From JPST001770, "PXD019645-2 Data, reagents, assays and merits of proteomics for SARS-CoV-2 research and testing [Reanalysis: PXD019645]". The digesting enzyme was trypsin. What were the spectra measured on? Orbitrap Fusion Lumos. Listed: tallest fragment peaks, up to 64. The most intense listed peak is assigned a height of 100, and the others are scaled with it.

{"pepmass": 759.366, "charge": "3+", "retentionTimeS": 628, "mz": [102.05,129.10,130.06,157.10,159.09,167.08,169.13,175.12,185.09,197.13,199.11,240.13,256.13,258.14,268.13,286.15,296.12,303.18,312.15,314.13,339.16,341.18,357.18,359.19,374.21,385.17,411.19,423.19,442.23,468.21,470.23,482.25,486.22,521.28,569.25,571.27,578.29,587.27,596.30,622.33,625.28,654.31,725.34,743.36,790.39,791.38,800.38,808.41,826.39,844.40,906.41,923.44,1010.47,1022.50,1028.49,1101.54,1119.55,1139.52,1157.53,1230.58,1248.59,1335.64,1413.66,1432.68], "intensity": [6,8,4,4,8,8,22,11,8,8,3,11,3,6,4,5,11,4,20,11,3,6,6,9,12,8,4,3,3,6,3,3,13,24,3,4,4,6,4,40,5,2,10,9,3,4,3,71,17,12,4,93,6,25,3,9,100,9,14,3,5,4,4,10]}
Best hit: EKTPSAETPSEPVDWTFAQR (prob. 99%)
Modified residues: none
Monoisotopic mass: 2275.0757 Da
Intensity explained: 91%
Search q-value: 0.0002
Fragment matches:
* 102.05 = a1
* 157.10 = internal PS-CO
* 159.09 = imm. W
* 167.08 = internal PS-H2O
* 169.13 = internal PV-CO
* 175.12 = y1
* 185.09 = internal PS
* 197.13 = internal PV
* 199.11 = internal TP
* 240.13 = b2-H2O
* 256.13 = internal PSA
* 258.14 = b2
* 286.15 = y2-NH3
* 296.12 = internal PSE-H2O
* 303.18 = y2
* 312.15 = internal PVD
* 314.13 = internal PSE
* 341.18 = b3-H2O
* 359.19 = b3
* 374.21 = y3
* 385.17 = internal PSAE
* 411.19 = internal PSEP
* 486.22 = internal PSAET
* 521.28 = y4
* 596.30 = b6-H2O
* 622.33 = y5
* 625.28 = internal PSEPVD
* 725.34 = b7-H2O
* 743.36 = b7
* 790.39 = y6-H2O
* 791.38 = y6-NH3
* 808.41 = y6
* 826.39 = b8-H2O
* 844.40 = b8
* 906.41 = y7-NH3
* 923.44 = y7
* 1010.47 = b10-H2O
* 1022.50 = y8
* 1028.49 = b10
* 1101.54 = y9-H2O
* 1119.55 = y9
* 1139.52 = b11-H2O
* 1157.53 = b11
* 1230.58 = y10-H2O
* 1248.59 = y10
* 1335.64 = y11
* 1432.68 = y12